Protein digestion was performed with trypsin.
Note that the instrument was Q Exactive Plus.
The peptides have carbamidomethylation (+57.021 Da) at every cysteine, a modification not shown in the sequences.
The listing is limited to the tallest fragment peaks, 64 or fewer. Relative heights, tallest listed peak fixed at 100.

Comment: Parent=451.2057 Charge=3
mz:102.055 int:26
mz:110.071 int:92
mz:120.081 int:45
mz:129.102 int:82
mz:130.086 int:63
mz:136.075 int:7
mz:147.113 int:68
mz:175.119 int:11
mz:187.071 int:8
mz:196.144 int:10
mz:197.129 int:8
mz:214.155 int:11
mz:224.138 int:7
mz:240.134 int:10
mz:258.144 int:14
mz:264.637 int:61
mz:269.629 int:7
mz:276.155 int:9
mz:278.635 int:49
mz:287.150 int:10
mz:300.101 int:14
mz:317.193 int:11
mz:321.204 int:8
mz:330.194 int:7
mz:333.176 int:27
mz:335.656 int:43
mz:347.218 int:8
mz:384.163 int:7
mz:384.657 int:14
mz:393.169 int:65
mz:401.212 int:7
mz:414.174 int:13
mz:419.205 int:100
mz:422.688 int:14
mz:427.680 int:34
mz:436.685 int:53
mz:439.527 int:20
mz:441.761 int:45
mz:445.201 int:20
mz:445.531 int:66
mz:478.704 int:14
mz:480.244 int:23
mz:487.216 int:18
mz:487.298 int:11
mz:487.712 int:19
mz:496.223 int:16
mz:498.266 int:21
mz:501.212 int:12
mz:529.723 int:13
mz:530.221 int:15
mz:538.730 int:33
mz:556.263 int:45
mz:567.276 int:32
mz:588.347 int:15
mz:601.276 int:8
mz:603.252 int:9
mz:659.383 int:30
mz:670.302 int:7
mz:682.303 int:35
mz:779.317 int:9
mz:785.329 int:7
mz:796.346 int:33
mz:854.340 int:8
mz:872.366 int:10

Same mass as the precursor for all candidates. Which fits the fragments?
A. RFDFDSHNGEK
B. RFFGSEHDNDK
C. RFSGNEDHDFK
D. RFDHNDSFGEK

Answer: D (RFDHNDSFGEK). Count of matched b and y ions: 6 for A, 2 for B, 3 for C and 18 for D.

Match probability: 0.99
Ion assignments: 419.205 b3+, 110.071 imm H, 129.102 y1-H2O+, 147.113 y1+, 445.531 parent-NH3+++, 393.169 b6++, 130.086 y1-NH3+, 436.685 b7++, 278.635 b4++, 120.081 imm F, 556.263 b4+, 335.656 b5++, 682.303 y6+, 427.680 b7-H2O++, 538.730 b9++, 796.346 y7+, 567.276 y5+, 333.176 y3+, 102.055 imm E, 480.244 y4+, 445.201 parent-H2O+++, 530.221 b9-NH3++, 258.144 y2-H2O+, 384.657 b6-NH3++, 529.723 b9-H2O++, 501.212 b8-H2O++, 872.366 b7+, 287.150 b2-NH3+, 276.155 y2+, 603.252 b10++, 779.317 y7-NH3+, 187.071 int. GE, 785.329 b6+, 384.163 b6-H2O++, 269.629 b4-H2O++, 670.302 b5+